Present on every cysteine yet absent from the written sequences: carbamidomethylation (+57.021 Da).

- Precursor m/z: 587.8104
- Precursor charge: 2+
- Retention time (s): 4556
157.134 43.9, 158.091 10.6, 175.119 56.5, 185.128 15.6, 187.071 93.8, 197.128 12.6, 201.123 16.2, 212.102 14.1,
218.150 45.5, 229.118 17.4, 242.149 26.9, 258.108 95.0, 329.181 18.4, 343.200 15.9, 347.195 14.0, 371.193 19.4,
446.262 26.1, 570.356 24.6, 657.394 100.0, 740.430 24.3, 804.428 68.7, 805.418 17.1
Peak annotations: y6+ at 570.356; y7+ at 657.394; y8+ at 804.428; b2+ at 187.071; b3+ at 258.108; b4+ at 371.193; y8-CH4SO+ at 740.430; internal AI-CO at 157.134; internal AI at 185.128; internal PGG at 212.102
Candidate: GEAIM(ox)SPGGLVK (90%)
Formula: C50H87N13O17S
Monoisotopic mass: 1173.6064 Da
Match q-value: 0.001
Source protein: Cation/acetate symporter ActP (PA3234, Q9HZ06)
Position in protein: 249-260
Organism: Pseudomonas aeruginosa
Order not fixed by the main ion series: G1-E2, P7-K12

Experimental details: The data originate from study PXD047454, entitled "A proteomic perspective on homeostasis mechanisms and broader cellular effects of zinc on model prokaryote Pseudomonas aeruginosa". The biological source of the sample is Pseudomonas aeruginosa PAO1. Sample conditions: material: cells; medium: M9 minimal medium; time: 16 h (mid-log phase). Proteins were subjected to digestion with trypsin. Acquired on Q Exactive.